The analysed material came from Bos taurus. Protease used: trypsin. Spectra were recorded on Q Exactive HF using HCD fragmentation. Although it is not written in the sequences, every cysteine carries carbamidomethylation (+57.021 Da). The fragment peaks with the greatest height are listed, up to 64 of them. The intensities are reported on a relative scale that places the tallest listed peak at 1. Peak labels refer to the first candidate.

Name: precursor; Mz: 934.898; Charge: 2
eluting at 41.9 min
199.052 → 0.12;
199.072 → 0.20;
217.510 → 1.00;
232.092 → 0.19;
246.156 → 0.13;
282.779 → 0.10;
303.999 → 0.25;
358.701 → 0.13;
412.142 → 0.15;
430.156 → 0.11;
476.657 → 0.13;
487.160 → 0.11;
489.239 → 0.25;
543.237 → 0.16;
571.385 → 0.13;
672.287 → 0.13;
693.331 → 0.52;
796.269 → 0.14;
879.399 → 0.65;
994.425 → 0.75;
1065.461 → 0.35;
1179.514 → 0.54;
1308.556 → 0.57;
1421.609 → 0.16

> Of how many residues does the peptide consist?
Its length is 18 residues.

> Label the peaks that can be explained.
y2 +AR (246.16), y4 +EN (489.24), y6 +GF (693.33), y8 +GE (879.40), y9 +D (994.43), y10 +A (1065.46), y11 +N (1179.51), y12 +E (1308.56), y13 +L (1421.61), b3 +SGS (232.09), b5-18 (430.16), b6-18 (543.24), b7-18 (672.29)

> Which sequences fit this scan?
SGSESLENADGEGFENAR
Match confidence: 99%

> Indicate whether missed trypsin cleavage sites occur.
Count: 0.

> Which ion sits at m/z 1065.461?
The signal at m/z 1065.461 is annotated y10: the last 10 residues (ADGEGFENAR), charge 1+.

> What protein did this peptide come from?
Immunity related GTPase Q (IRGQ, A0A3Q1MAH9), residues 351 to 368.

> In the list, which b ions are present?
b3.